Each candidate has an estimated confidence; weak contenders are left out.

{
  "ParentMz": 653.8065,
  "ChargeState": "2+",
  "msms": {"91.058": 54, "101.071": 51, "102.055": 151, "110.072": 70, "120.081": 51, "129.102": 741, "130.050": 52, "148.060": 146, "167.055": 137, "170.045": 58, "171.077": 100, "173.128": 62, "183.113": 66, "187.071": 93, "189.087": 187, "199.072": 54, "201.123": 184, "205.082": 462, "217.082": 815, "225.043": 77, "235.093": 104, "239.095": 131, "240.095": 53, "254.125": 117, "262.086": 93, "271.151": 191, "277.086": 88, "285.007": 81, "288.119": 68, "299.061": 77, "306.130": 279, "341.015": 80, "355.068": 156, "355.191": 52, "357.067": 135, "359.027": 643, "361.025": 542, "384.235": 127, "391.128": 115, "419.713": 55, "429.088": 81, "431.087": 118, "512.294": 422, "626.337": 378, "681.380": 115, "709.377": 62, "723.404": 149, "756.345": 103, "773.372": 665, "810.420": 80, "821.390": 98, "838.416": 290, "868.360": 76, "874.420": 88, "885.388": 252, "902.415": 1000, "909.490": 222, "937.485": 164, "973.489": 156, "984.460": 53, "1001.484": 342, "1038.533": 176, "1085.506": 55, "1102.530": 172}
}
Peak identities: Imm-Q (101.071), Imm-E (102.055), y_2-H2O (187.071), y_2 (205.082), b_2-NH3 (254.125), b_2 (271.151), y_3-H2O (288.119), y_3 (306.130), b_3 (384.235), NM(ox)E internal (391.128), b_4 (512.294), b_5 (626.337), b_6-CH4SO (709.377), b_6-NH3 (756.345), b_6 (773.372), b_7-CH4SO (838.416), a_7 (874.420), b_7-NH3 (885.388), b_7 (902.415), b_8-CH4SO (937.485), a_8 (973.489), b_8-NH3 (984.460), b_8 (1001.484), b_9-CH4SO (1038.533), b_9-NH3 (1085.506), b_9 (1102.530)
Assignment: NRLQNM(ox)EVTDA (prob. 0.99)
Mods: oxidation on M6
Molecular formula: C51H87N17O21S
Theoretical neutral mass: 1305.5983 Da
Mass error: +0.1 ppm
Explained intensity: 50%
Backbone bonds with an ion: 8 of 10
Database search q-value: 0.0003
Neutral mass: 1305.598 Da
Residues whose order the peaks leave open: N1-R2, D10-A11

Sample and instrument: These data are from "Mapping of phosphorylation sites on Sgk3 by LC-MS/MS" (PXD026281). Origin (species): Homo sapiens. Conditions of this sample: strain: HEK 293T cells (expression host); material: purified recombinant Sgk3 protein; extract: GluC digest. Digestion of the proteins employed Glu-C. Analysis was carried out on Q Exactive. Peaks come from MaxQuant's processed lists, in which most multiply charged fragments are given as 1+.